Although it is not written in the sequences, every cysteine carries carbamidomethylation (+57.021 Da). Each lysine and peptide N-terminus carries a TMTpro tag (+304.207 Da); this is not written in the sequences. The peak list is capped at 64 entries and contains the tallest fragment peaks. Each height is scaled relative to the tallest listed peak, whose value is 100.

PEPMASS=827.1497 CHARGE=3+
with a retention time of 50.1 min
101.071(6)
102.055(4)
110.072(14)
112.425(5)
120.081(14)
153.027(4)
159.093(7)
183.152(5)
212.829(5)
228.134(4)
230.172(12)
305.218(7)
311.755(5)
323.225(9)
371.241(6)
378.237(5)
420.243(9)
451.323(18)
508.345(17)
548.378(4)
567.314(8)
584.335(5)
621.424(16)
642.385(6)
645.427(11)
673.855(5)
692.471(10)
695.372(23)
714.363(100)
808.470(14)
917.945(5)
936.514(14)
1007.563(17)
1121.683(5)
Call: DFQLQALPLSGNAQALGK
Match confidence: 99%
Modified residues: only the fixed ones | Molecular formula: C99[13C]14H185N25[15N]4O32 | Theoretical neutral mass: 2478.4092 Da | Precursor error: +7.3 ppm | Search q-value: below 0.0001 | Source protein: Diacylglycerol kinase theta (Dgkq, Q6P5E8) | Protein positions: 340-357 | Organism: Mus musculus | Order not fixed by the main ion series: L7-Q14
Peak identities: {"y1": 451.323, "y2": 508.345, "y3": 621.424, "y4": 692.471, "b1": 420.243, "b2": 567.314, "b3": 695.372, "b4": 808.470, "b5": 936.514, "b6": 1007.563, "imm Q": 101.071, "imm F": 120.081, "intact tag": 305.218}

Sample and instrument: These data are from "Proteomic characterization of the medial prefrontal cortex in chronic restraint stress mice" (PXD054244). The sample material stems from Mus musculus. Medial prefrontal cortex lysed in SDS buffer with protease inhibitors, reduced with DTT, alkylated with iodoacetamide, acetone precipitated, digested, TMT labelled; LC-MS/MS on Orbitrap Fusion Lumos. Sample conditions: material: medial prefrontal cortex. Cleavage enzyme: trypsin. Acquisition was done on Orbitrap Fusion Lumos.